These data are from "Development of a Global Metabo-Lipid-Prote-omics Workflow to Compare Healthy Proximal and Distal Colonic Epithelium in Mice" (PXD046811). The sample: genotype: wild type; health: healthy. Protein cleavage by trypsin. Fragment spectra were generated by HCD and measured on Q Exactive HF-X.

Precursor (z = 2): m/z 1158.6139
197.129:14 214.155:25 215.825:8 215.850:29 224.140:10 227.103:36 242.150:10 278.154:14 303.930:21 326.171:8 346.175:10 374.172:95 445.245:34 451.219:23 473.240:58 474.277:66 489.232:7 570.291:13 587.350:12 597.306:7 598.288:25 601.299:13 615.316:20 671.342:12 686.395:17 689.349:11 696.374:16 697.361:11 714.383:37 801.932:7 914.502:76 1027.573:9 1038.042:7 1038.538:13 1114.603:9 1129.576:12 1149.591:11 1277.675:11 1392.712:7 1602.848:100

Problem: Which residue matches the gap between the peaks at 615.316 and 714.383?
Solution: The separation is 99.067, consistent with valine (V) at residue mass 99.068.

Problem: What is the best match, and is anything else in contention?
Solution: QLPEFVPLDYSIPTEIPVMK
Confidence: almost certain

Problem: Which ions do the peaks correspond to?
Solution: 197.129 internal VP; 214.155 a2; 224.140 b2-H2O; 227.103 internal PE; 242.150 b2; 278.154 y2; 326.171 internal PLD; 374.172 internal PEF; 451.219 b4-NH3; 473.240 internal PEFV; 474.277 y4; 489.232 internal PLDY; 570.291 internal PEFVP; 587.350 y5; 597.306 b5-H2O; 598.288 b5-NH3; 615.316 b5; 689.349 internal PLDYSI; 696.374 b6-H2O; 697.361 b6-NH3; 714.383 b6; 801.932 y14++; 914.502 y8; 1027.573 y9; 1038.042 y18++; 1038.538 y18++ iso1; 1114.603 y10; 1149.591 prec-H2O++; 1277.675 y11; 1392.712 y12; 1602.848 y14